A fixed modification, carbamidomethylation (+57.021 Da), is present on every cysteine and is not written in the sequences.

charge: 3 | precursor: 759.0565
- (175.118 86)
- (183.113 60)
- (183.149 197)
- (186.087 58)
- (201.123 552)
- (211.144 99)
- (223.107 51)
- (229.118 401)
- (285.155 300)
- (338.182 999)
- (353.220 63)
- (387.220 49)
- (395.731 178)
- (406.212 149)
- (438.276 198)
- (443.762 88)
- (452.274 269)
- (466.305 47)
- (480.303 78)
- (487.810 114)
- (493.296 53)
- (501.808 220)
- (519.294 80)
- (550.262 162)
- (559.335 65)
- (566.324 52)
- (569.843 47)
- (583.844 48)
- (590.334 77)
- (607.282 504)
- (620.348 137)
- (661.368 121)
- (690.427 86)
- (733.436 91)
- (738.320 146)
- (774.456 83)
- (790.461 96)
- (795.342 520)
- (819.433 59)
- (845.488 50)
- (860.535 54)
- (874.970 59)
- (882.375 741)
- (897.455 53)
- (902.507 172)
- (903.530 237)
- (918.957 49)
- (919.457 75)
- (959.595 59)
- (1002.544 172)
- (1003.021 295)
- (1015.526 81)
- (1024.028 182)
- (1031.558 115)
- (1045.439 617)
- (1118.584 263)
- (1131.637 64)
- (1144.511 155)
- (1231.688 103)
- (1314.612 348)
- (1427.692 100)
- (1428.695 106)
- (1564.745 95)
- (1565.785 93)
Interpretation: [Carbamyl]-VEPITKHIGLVYSGMGPDYR
Confidence: 75%
Lower-ranked matches: VEPITK[Carbamyl]HIGLVYSGMGPDYR (20%)
These differ only in where the modification sits.
Taxon: Homo sapiens
Precursor neutral mass: 2274.148 Da
Annotation (top candidate):
- 175.118: y(1)
- 183.149: internal-PI-28
- 211.144: internal-PI
- 338.182: y(2)
- 550.262: y(4)
- 566.324: b(10)^2
- 607.282: y(5)
- 690.427: internal-PITKHI
- 738.320: y(6)
- 795.342: y(7)
- 882.375: y(8)
- 897.455: y(16)^2
- 1045.439: y(9)
- 1131.637: b(10)
- 1144.511: y(10)
- 1314.612: y(12)
- 1427.692: y(13)
- 1428.695: y(13) iso1
- 1564.745: y(14)

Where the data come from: Organism: Homo sapiens. Experimental condition: strain: LoVo. Protease: trypsin. Fragmentation used: HCD.